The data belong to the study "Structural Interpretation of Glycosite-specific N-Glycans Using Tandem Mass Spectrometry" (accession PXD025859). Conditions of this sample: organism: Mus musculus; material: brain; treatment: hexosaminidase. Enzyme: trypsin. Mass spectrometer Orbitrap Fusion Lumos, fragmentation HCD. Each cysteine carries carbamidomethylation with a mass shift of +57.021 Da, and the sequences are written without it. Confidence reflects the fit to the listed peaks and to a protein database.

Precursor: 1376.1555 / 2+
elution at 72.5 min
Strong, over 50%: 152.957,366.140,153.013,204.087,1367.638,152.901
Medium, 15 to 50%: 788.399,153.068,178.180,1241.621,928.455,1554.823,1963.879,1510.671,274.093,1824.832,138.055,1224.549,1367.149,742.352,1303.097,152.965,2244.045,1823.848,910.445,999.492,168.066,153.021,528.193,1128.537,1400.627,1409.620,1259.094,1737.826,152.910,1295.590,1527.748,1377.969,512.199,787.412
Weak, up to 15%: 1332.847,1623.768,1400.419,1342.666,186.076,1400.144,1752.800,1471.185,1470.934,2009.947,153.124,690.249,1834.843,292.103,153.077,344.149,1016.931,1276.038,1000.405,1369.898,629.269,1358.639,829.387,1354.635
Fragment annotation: 788.399 -> y7; 1224.549 -> y10 +CFE; 1295.590 -> y11 +A; 1409.620 -> y12 +N; 1510.671 -> y13 +T; 1623.768 -> y14 +I; 1752.800 -> y15 +E; 1823.848 -> y16 +A; 2009.947 -> y18 +SV; 1259.094 -> y22^2; 629.269 -> b5; 742.352 -> b6 +L; 829.387 -> b7 +S; 928.455 -> b8 +V; 999.492 -> b9 +A; 1128.537 -> b10 +E; 1241.621 -> b11 +I; 1342.666 -> b12 +T; 1527.748 -> b14 +NA; 1834.843 -> b16 +CF; 1963.879 -> b17 +E; 1303.097 -> b23^2; 910.445 -> b8-H2O; 1367.149 -> precursor-H2O^2; 1367.638 -> precursor-NH3^2
Top candidate: AYHEQLSVAEITNACFEPANQ(+0.98)MVK [tentative, 45%] / AYHEQLSVAEITNACFEPAN(+0.98)QMVK [tentative, 40%]
Measured neutral mass: 2750.296 Da